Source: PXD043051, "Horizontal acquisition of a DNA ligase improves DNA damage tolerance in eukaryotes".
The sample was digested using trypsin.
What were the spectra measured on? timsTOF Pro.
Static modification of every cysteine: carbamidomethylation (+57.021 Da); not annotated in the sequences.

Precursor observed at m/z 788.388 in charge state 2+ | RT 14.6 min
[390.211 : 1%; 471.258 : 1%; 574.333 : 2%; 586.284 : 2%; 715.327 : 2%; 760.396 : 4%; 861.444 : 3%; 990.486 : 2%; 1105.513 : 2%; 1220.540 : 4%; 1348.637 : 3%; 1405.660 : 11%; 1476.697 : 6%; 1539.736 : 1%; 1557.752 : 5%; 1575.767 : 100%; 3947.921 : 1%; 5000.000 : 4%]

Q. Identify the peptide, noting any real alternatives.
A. VAGKDDETGEALSQR, probability 99%

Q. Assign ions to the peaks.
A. 390.211 y3, 574.333 y5, 760.396 y7, 861.444 y8, 990.486 y9, 1105.513 y10, 1220.540 y11, 1348.637 y12, 1405.660 y13, 1476.697 y14, 471.258 b5, 586.284 b6, 715.327 b7, 1575.767 precursor

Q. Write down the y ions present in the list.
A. y3, y5, y7, y8, y9, y10, y11, y12, y13 and y14.

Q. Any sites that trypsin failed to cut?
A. 1: after K4.

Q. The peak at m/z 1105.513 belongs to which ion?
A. The peak at m/z 1105.513 is assigned to y10, which represents the last 10 residues (DETGEALSQR), charge 1+.

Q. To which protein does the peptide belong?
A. GTP:AMP phosphotransferase, mitochondrial (IZO911_LOCUS39548, A0A819A2P3, Adineta steineri), residues 146 to 160.